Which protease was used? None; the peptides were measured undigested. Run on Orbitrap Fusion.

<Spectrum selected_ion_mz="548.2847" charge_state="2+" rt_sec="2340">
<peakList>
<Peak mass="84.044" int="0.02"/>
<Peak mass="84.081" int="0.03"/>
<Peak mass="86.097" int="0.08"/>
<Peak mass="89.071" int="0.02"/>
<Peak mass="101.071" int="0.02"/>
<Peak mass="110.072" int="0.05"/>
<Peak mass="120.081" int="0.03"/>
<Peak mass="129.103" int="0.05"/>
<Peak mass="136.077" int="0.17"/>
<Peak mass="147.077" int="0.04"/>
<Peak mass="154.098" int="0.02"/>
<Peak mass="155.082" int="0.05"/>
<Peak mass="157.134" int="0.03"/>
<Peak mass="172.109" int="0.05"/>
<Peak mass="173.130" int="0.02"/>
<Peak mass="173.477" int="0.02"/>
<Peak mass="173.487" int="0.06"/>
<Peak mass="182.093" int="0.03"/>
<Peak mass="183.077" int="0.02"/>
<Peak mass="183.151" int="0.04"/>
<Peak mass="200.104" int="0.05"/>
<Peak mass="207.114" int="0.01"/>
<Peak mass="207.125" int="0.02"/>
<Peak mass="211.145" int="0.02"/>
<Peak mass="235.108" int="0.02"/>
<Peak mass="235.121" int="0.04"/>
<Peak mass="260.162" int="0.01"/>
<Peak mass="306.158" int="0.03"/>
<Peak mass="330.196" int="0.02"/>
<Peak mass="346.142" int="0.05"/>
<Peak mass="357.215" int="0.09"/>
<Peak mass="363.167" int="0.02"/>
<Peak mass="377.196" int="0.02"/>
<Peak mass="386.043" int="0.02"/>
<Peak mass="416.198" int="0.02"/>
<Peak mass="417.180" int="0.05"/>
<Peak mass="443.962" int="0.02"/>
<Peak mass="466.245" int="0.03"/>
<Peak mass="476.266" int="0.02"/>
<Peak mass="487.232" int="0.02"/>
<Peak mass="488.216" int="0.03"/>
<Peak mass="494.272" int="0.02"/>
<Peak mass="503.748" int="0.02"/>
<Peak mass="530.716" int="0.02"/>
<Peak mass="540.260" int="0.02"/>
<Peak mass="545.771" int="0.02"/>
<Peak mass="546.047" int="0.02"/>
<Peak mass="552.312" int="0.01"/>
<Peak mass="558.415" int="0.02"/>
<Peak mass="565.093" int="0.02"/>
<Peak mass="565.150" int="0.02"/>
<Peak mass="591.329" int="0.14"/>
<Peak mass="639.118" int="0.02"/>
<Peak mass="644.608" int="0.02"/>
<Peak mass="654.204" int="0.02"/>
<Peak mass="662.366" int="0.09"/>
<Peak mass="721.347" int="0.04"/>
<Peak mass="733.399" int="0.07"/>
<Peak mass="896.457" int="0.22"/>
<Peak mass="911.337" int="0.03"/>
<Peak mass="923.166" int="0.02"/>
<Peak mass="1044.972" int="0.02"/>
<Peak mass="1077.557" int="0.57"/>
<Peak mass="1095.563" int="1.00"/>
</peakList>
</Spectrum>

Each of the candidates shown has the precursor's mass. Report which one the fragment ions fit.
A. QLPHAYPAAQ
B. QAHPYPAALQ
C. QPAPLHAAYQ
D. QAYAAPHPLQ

D (QAYAAPHPLQ). The counts of b and y ions that match are 2 for A, 4 for B, 1 for C and 10 for D.

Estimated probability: 99%
Fragment annotation:
* 84.044 = immonium Q-NH3
* 86.097 = immonium L/I
* 101.071 = a1+
* 110.072 = immonium H
* 136.077 = immonium Y
* 147.077 = y1+
* 172.109 = a2+
* 182.093 = b2-H2O+
* 183.077 = b2-NH3+
* 200.104 = b2+
* 260.162 = y2+
* 306.158 = internal-APH
* 346.142 = b3-NH3+
* 357.215 = y3+
* 363.167 = b3+
* 377.196 = internal-AAPH
* 416.198 = b4-H2O+
* 417.180 = b4-NH3+
* 466.245 = b9-H2O++
* 476.266 = y4-H2O+
* 487.232 = b5-H2O+
* 488.216 = b5-NH3+
* 494.272 = y4+
* 591.329 = y5+
* 662.366 = y6+
* 721.347 = b7-H2O+
* 733.399 = y7+
* 896.457 = y8+
* 1095.563 = prec+